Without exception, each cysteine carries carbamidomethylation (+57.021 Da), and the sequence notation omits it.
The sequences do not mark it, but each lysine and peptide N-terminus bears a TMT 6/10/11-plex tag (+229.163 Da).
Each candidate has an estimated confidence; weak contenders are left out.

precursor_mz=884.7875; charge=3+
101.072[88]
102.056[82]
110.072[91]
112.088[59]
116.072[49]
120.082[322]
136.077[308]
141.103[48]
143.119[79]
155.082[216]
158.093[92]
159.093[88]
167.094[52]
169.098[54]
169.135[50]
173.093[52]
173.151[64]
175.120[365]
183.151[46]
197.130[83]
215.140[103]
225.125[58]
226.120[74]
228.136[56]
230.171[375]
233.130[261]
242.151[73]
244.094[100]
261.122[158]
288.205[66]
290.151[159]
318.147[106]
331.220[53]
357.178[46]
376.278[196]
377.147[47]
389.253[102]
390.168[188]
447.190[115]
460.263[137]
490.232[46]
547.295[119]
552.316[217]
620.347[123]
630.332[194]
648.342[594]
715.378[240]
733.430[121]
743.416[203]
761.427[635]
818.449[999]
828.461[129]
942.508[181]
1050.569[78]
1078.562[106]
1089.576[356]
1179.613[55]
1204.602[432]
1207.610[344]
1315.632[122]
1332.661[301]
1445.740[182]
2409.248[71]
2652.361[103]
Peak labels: {"101.072": "Imm-Q", "102.056": "Imm-E", "112.088": "Imm-R-NH3", "120.082": "Imm-F", "136.077": "Imm-Y", "155.082": "GP internal", "158.093": "y1-NH3", "175.120": "y1", "197.130": "TI-H2O internal", "215.140": "TI internal", "228.136": "NL internal", "230.171": "whole tag", "233.130": "PY-CO internal", "242.151": "LQ internal", "244.094": "QD internal", "261.122": "PY internal", "288.205": "y2", "318.147": "GPY internal", "331.220": "b1", "357.178": "LQD internal", "377.147": "DFN internal", "389.253": "y3", "390.168": "PYE internal", "447.190": "GPYE internal", "460.263": "b2", "490.232": "DFNL internal", "547.295": "b3", "552.316": "y4", "620.347": "a4", "630.332": "b4-H2O", "648.342": "b4", "715.378": "y5", "733.430": "a5", "743.416": "b5-H2O", "761.427": "b5", "818.449": "b6", "828.461": "y6", "942.508": "y7", "1050.569": "a8", "1078.562": "b8", "1089.576": "y8", "1179.613": "a9", "1204.602": "y9", "1207.610": "b9", "1315.632": "y10-NH3", "1332.661": "y10", "1445.740": "y11", "2652.361": "parent"}
Putative peptide: TESTIGPYELQDFNLYYTLR
P(correct): 0.99
Modifications: only the fixed ones; Elemental formula: C119[13C]4H183N26[15N]O38; Monoisotopic mass: 2651.3322 Da; Backbone bonds with an ion: 18 of 19; Organism: Cupriavidus necator; Measured neutral mass: 2651.341 Da

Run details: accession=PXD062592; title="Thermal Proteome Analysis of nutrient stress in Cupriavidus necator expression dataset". The biological source of the sample is Cupriavidus necator H16. Sample details: strain: H16; material: cells. For digestion, trypsin was used. Measurements were performed with Q Exactive as the instrument. Peaks come from MaxQuant's processed lists, in which most multiply charged fragments are given as 1+.